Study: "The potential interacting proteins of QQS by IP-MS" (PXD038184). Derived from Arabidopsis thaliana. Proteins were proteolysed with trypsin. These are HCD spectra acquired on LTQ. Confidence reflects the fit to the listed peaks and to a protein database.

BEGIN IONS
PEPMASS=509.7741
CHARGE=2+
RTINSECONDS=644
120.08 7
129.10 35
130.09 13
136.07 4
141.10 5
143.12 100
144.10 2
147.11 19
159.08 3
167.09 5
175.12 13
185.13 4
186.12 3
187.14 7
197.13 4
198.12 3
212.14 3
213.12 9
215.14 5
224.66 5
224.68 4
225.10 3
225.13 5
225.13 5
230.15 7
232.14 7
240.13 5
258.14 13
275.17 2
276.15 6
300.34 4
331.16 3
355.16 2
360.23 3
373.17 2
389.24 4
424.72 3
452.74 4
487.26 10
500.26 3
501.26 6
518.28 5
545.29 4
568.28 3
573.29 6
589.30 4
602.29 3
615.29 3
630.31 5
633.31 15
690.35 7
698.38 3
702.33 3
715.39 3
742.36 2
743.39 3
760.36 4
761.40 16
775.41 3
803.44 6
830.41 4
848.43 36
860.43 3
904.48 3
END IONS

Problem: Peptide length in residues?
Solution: Length: 8 residues.

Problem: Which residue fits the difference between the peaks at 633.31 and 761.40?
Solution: With a residue mass of 128.09, lysine (K) matches the gap of 128.09.

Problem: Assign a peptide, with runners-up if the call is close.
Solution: (cam)-LSKDEIEK (fairly high)

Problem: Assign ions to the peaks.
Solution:
m/z 147.11: y1
m/z 276.15: y2
m/z 389.24: y3
m/z 518.28: y4
m/z 633.31: y5
m/z 761.40: y6
m/z 848.43: y7
m/z 424.72: y7^2
m/z 258.14: b2
m/z 501.26: b4
m/z 630.31: b5
m/z 743.39: b6
m/z 129.10: y1-H2O
m/z 130.09: y1-NH3
m/z 500.26: y4-H2O
m/z 615.29: y5-H2O
m/z 830.41: y7-H2O
m/z 240.13: b2-H2O
m/z 143.12: a1
m/z 230.15: a2
m/z 715.39: a6
m/z 331.16: internal SKD
m/z 355.16: internal KDE-H2O
m/z 373.17: internal KDE

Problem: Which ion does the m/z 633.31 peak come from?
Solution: What appears at m/z 633.31 is y5, namely the last 5 residues (DEIEK), charge 1+.

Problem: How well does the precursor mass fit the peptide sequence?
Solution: theoretical_mz=509.7744; error=-0.6 ppm.

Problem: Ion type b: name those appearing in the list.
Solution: b2, b4, b5 and b6.

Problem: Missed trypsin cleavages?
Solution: 1 (after K3).